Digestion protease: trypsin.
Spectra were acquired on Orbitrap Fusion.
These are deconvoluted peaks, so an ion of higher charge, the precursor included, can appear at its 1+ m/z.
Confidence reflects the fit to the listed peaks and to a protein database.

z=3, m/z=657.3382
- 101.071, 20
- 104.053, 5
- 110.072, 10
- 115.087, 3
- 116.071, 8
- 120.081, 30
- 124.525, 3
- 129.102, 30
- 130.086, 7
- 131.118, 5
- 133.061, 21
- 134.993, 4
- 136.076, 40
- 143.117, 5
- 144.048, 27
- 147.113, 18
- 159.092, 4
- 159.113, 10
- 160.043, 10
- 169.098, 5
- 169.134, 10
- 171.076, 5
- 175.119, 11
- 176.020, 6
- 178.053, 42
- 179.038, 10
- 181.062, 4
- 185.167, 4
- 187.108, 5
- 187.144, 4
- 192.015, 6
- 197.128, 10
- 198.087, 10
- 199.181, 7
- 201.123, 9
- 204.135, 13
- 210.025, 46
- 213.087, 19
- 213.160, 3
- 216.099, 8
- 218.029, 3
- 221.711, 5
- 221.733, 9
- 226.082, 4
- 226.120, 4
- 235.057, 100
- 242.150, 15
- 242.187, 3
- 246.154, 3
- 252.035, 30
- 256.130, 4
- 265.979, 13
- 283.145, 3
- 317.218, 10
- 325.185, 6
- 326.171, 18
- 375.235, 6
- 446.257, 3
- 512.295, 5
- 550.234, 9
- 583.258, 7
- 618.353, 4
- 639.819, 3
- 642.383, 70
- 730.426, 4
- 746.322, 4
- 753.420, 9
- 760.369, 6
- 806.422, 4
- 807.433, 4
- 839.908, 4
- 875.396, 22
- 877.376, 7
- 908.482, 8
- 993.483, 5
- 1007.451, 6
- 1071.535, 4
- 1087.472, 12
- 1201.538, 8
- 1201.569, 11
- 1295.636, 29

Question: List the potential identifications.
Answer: GSGPNHPIDPDLQPVEIGK
Estimated confidence: 99%
Alternatives: none in contention

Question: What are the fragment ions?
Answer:
immonium Q: 101.071
immonium H: 110.072
y1-H2O: 129.102
y1-NH3: 130.086
y1: 147.113
y3++: 159.113
y2-NH3: 187.108
y2: 204.135
y3: 317.218
int(QPV): 325.185
int(PID): 326.171
y4: 446.257
b6: 550.234
y6: 642.383
y7-NH3: 753.420
b8: 760.369
b9: 875.396
b11: 1087.472

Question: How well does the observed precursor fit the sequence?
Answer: Theoretical m/z = 657.3374, thus error = +1.1 ppm.